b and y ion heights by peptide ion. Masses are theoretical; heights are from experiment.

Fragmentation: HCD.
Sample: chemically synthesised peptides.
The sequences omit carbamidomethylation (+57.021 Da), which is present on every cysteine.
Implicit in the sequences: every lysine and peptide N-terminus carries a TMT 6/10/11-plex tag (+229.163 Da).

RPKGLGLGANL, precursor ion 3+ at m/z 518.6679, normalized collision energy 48
- 132.102 (46) y1
- 193.639 (9) b1(2+)
- 246.145 (13) y2
- 386.271 (65) b1
- 420.795 (6) b3(2+)
- 449.305 (16) b4(2+)
- 505.847 (20) b5(2+)
- 534.358 (85) b6(2+)
- 590.900 (50) b7(2+)
- 619.411 (100) b8(2+)
- 654.929 (10) b9(2+)
- 711.951 (5) b10(2+)
- 840.582 (2) b3
- 897.603 (4) b4
- 1067.709 (7) b6
- 1168.725 (2) y10
- 1237.814 (3) b8

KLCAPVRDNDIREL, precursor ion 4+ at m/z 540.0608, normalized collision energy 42
- 132.102 (11) y1
- 261.145 (1) y2
- 294.218 (22) b1(2+)
- 350.760 (23) b2(2+)
- 417.246 (70) y3
- 428.606 (3) b7(3+)
- 430.775 (62) b3(2+)
- 466.294 (73) b4(2+)
- 466.948 (11) b8(3+)
- 504.962 (6) b9(3+)
- 514.820 (6) b5(2+)
- 530.330 (100) y4
- 543.305 (83) b10(3+)
- 564.354 (13) b6(2+)
- 580.999 (6) b11(3+)
- 587.428 (2) b1
- 613.828 (3) y10(2+)
- 645.357 (4) y5
- 649.347 (1) y11(2+)
- 759.400 (7) y6
- 785.904 (2) y13(2+)
- 814.453 (3) b10(2+)
- 874.427 (5) y7

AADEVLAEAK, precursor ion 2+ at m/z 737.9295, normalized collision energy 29
- 301.207 (28) b1
- 372.244 (21) b2
- 376.276 (37) y1
- 447.313 (65) y2
- 487.271 (100) b3
- 576.355 (29) y3
- 616.314 (38) b4
- 647.393 (44) y4
- 715.382 (51) b5
- 760.477 (52) y5
- 828.466 (42) b6
- 859.545 (25) y6
- 899.504 (28) b7
- 988.588 (64) y7
- 1028.546 (38) b8
- 1099.583 (16) b9
- 1103.615 (13) y8
- 1174.652 (18) y9